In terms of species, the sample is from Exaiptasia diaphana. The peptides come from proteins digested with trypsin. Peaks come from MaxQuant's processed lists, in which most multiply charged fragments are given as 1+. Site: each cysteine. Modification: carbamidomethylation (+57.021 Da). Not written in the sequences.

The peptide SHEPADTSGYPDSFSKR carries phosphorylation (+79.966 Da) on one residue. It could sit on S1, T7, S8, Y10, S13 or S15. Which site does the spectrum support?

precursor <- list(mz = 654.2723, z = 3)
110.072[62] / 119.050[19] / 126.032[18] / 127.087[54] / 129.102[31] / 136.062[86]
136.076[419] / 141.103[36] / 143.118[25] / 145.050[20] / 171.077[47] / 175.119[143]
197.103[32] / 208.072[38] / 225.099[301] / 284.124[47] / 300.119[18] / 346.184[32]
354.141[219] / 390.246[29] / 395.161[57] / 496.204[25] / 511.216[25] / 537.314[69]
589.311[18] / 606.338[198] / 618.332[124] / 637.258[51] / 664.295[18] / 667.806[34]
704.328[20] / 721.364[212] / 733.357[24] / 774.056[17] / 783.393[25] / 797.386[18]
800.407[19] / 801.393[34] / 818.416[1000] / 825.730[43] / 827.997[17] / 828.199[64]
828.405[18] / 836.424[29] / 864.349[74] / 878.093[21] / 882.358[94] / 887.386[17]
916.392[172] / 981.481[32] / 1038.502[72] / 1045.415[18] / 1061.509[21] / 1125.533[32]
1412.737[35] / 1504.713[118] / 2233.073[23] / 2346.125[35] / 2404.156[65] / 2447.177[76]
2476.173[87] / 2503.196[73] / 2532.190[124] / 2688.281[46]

S13 carries the modification: SHEPADTSGYPDS(ph)FSKR. The modification must be on S13, not on S15, to fit y3+ at 390.246 and y4+ at 537.314. y7+ at 916.392 and b10+ at 1045.415 will fit S13 but will not fit Y10. The signal assigned to b9+ at 882.358, y7+ at 916.392 and b10+ at 1045.415 is compatible with S13 and not with S8.

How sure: high
Peak labels: [(818.416, "y7-H3PO4+"), (136.076, "Imm-Y"), (225.099, "b2+"), (354.141, "b3+"), (721.364, "y6-H3PO4+"), (606.338, "y5-H3PO4+"), (916.392, "y7+"), (175.119, "y1+"), (882.358, "b9+"), (864.349, "b9-H2O+"), (1038.502, "y9-H3PO4+"), (537.314, "y4+"), (110.072, "Imm-H"), (637.258, "b6+"), (284.124, "int PAD"), (981.481, "y8-H3PO4+"), (197.103, "a2+"), (1125.533, "y10-H3PO4+"), (390.246, "y3+"), (1045.415, "b10+")]